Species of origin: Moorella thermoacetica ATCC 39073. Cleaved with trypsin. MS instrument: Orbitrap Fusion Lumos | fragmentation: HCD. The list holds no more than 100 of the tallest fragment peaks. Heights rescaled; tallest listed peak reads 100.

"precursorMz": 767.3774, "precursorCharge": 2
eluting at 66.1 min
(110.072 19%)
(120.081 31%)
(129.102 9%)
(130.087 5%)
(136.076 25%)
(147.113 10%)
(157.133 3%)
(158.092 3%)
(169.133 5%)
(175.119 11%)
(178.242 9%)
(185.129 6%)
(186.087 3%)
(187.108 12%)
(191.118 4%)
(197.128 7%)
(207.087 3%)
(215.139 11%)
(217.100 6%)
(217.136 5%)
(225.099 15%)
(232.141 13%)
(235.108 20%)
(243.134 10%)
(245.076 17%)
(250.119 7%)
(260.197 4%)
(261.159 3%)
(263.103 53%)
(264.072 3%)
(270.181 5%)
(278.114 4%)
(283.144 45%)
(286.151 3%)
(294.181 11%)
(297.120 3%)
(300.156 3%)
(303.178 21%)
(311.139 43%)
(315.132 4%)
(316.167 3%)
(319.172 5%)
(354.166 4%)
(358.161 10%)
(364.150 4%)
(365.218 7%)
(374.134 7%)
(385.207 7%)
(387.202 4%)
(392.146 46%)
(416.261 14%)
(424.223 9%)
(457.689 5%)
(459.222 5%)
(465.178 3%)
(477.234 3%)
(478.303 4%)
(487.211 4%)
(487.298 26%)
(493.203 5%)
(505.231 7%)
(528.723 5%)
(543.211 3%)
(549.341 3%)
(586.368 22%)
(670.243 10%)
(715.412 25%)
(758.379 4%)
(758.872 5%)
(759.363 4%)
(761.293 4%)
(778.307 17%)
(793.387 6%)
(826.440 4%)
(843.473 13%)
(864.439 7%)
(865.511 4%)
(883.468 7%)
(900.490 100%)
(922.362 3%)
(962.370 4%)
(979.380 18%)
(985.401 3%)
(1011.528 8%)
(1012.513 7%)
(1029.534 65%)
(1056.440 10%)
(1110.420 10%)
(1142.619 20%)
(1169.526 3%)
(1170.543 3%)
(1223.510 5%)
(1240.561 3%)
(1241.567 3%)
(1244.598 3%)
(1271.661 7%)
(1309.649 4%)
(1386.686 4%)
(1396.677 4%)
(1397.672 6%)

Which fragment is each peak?
120.081: imm(F); 157.133: AL-28 internal; 158.092: y1-17; 175.119: y1; 185.129: AL internal; 186.087: GQ internal; 215.139: EL-28 internal; 232.141: y2; 235.108: a2; 243.134: EL internal; 245.076: DE internal; 263.103: b2; 286.151: y3-17; 297.120: EGQ-18 internal; 300.156: LEG internal; 303.178: y3; 315.132: EGQ internal; 358.161: DEL internal; 364.150: a3; 374.134: b3-18; 392.146: b3; 416.261: y4; 477.234: a4; 487.298: y5; 505.231: b4; 586.368: y6; 715.412: y7; 758.379: parent-18^2; 758.872: parent-17^2; 826.440: y8-17; 843.473: y8; 883.468: y9-17; 900.490: y9; 1011.528: y10-18; 1012.513: y10-17; 1029.534: y10; 1142.619: y11; 1271.661: y12; 1386.686: y13

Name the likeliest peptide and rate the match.
FDELEGQEVALAGR
Confidence: 90%
Other contenders: none close
Likely co-fragmented peptide: HSSDNEPFAALAFK/2 at m/z 767.37, with 147.113: y1; 225.099: b2; 294.181: y2; 365.218: y3; 478.303: y4; 549.341: y5; 670.243: b6; 985.401: b9; 1056.440: b10; 1169.526: b11; 1240.561: b12; 1309.649: y12; 1396.677: y13